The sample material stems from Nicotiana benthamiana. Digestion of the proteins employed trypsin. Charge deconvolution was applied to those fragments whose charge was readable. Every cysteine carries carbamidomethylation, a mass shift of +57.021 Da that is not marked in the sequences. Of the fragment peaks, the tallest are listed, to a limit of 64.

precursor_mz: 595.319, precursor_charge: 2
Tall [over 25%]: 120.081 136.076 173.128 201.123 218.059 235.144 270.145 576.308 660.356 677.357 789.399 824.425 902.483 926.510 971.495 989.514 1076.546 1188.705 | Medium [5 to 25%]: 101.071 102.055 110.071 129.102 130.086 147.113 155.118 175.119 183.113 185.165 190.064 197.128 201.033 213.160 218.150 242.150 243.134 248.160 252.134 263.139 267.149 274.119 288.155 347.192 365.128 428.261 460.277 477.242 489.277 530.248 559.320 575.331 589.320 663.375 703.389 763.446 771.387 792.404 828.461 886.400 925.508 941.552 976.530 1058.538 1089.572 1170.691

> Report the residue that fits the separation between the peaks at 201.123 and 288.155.
Spacing 87.032 -> serine (S), residue mass 87.032.

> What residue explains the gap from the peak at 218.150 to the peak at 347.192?
The spacing comes out at 129.042. That corresponds to glutamate (E), residue mass 129.043.

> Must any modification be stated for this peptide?
None to report.

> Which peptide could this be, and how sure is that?
ISSIEAELEAK - 0.99

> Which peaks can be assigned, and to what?
102.055 [Imm-E], 129.102 [y1-H2O], 130.086 [y1-NH3], 147.113 [y1], 173.128 [a2], 183.113 [b2-H2O], 201.123 [b2], 218.150 [y2], 243.134 [int(IE)], 270.145 [b3-H2O], 288.155 [b3], 347.192 [y3], 460.277 [y4], 589.320 [y5], 660.356 [y6], 771.387 [y7-H2O], 789.399 [y7], 902.483 [y8], 971.495 [y9-H2O], 989.514 [y9], 1058.538 [y10-H2O], 1076.546 [y10]

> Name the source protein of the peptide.
Nuclear matrix constituent protein 1-like protein (LOC104226108, A0A1U7WNQ2, Nicotiana sylvestris), residues 359 to 369 (other genes whose proteins hold it: 1).